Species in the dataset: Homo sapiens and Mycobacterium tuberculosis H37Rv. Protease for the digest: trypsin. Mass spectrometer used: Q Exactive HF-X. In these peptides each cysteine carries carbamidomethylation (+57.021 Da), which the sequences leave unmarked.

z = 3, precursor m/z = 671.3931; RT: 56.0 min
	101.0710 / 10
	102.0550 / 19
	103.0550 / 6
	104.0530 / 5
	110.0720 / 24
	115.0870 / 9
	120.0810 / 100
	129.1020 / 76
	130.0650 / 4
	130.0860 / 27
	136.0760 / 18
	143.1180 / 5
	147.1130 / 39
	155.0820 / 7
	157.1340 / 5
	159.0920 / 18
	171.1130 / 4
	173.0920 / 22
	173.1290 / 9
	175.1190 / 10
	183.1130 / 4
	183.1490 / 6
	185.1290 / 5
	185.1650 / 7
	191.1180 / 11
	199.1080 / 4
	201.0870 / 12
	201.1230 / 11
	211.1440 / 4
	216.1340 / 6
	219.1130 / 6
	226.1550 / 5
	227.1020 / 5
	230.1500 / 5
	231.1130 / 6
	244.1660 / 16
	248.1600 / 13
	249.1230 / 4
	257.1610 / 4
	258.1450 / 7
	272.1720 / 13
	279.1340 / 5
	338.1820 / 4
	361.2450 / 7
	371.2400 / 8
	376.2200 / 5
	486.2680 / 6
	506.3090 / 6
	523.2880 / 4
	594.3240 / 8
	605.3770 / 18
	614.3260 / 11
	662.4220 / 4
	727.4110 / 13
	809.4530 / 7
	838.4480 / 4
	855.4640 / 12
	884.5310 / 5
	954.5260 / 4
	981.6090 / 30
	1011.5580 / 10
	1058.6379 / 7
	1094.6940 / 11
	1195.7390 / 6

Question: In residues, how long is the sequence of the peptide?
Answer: 19 amino acid residues.

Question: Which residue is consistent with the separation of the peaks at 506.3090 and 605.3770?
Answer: The spacing comes out at 99.0680. That corresponds to valine (V), residue mass 99.0684.

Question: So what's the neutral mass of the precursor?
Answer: Multiplying (m/z − 1.00728) by 3 gives a neutral mass of 2011.157 Da.

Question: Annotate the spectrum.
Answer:
175.1190  y1 +R
272.1720  y2 +P
371.2400  y3 +V
486.2680  y4 +D
614.3260  y5 +Q
727.4110  y6 +L
855.4640  y7 +Q
1011.5580  y9 +GV
506.3090  b5
605.3770  b6 +V
1058.6379  b11
838.4480  y7-17
884.5310  b9-18
101.0710  immonium Q
110.0720  immonium H

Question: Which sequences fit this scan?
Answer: VVHLGVPLSVGVQLQDVPR, confident, 99%

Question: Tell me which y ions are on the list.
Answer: y1, y2, y3, y4, y5, y6, y7 and y9.